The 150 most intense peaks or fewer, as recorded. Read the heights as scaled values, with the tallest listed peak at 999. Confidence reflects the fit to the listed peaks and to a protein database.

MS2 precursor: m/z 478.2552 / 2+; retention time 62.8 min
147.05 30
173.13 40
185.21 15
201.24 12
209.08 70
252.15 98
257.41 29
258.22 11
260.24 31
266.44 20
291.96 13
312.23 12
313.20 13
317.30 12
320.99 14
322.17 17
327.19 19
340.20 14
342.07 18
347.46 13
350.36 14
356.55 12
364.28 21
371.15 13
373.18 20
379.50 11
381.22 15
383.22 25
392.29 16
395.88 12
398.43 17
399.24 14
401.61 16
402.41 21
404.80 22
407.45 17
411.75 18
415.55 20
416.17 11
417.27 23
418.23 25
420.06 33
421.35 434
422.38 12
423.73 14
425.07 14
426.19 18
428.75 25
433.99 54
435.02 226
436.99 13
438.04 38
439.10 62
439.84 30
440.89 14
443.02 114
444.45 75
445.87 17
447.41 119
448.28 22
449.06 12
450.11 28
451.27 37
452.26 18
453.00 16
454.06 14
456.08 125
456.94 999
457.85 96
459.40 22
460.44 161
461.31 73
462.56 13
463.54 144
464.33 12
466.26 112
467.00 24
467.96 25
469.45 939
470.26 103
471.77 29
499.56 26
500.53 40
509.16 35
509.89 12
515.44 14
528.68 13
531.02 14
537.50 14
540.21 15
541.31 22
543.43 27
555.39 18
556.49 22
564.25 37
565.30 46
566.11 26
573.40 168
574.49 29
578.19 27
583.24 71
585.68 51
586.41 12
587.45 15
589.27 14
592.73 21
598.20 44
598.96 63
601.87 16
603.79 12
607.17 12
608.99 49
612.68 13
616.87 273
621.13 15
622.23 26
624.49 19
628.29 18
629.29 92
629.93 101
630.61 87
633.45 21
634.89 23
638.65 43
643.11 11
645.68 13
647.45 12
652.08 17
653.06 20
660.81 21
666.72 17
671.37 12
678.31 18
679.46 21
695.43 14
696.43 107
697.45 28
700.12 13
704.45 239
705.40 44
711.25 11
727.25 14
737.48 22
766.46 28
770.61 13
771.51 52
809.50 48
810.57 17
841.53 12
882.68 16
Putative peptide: (carb)-AHMEALLK, 0.90
Formula: C41H70N12O12S
Matched intensity: 31%
Protein match: Putative acetyltransferase YjbC (yjbC, O31601)
Position in protein: 20-27
Species: Bacillus subtilis
Residues whose order the peaks leave open: none
Assigned peaks: precursor-H2O++ = 469.45, y7++ = 421.35, y6+ = 704.45, y5+ = 573.40, b6+ = 696.43, b2+ = 252.15, y4+ = 444.45, b5+ = 583.24, b7+ = 809.50, b5-H2O+ = 565.30, y6+ iso1 = 705.40, y2+ = 260.24, y5+ iso1 = 574.49, b6+ iso1 = 697.45, b3+ = 383.22, b7+ iso1 = 810.57

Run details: The sample comes from Bacillus subtilis subsp. subtilis str. 168. The sample: strain: 168 trp+; material: cells; extract: Lys-C digest; method: LTQ Orbitrap Elite, CID. The experiment used CID for fragmentation. Expect fragment mass errors of up to 0.5 m/z.